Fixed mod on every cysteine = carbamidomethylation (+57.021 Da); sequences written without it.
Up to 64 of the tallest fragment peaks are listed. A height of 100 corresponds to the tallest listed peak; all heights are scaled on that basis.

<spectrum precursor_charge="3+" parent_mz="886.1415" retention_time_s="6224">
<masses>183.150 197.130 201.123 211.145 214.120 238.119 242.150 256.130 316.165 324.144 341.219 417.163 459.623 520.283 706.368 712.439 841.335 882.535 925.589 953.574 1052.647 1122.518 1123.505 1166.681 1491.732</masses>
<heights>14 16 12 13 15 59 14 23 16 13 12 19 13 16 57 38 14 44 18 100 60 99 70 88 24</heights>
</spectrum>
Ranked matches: {"RVLTEIVAAVNPSALPLATHWPADD": "90%"}
PTMs: none
Formula: C120H190N32O36
Calculated mass: 2655.4021 Da
Precursor error: +0.2 ppm
Matched intensity: 80%
Bonds covered: 8 of 24
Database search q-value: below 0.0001
Assignments: 183.150 is LP-CO internal, 211.145 is LP internal, 214.120 is VN internal, 238.119 is PSA-H2O internal, 242.150 is VAA internal, 256.130 is PSA internal, 324.144 is HW internal, 341.219 is VAAV internal, 417.163 is y4, 520.283 is PLATH internal, 706.368 is PLATHW internal, 712.439 is b6, 841.335 is y7, 882.535 is b8, 953.574 is b9, 1052.647 is b10, 1122.518 is y10, 1166.681 is b11

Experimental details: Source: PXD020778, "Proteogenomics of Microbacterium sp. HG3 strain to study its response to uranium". The sample analysed here came from Microbacterium sp. Sample conditions: strain: HG3. Cleavage enzyme: trypsin. The instrument used was Q Exactive HF.